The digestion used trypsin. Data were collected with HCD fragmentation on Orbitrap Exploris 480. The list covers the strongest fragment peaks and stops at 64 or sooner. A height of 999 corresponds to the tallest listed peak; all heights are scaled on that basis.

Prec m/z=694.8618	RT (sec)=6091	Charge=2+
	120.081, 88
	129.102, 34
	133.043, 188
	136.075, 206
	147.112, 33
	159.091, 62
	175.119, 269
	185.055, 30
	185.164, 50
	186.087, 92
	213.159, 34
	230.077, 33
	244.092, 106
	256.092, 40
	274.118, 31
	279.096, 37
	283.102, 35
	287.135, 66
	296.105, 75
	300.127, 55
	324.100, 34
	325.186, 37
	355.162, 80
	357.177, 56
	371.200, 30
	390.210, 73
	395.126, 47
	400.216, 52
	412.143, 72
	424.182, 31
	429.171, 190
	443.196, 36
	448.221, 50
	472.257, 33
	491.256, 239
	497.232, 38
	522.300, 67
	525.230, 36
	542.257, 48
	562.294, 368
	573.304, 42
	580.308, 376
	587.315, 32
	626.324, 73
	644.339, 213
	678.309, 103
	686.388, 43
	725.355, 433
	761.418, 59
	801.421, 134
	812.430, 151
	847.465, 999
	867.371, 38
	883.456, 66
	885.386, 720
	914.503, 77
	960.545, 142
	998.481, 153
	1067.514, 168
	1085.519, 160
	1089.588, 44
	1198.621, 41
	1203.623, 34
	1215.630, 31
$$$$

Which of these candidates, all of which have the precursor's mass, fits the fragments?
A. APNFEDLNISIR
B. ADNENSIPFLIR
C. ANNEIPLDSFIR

The answer is ANNEIPLDSFIR, option C. Match counts for b and y ions: 1 for A, 1 for B and 10 for C.

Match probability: 99%
Fragment annotation:
- 175.119: y1+
- 522.300: y4+
- 847.465: y7+
- 960.545: y8+
- 1089.588: y9+
- 1203.623: y10+
- 186.087: b2+
- 300.127: b3+
- 429.171: b4+
- 542.257: b5+
- 472.257: y8-NH3++
- 283.102: b3-NH3+
- 412.143: b4-NH3+
- 525.230: b5-NH3+
- 357.177: int. NEI
- 120.081: immonium F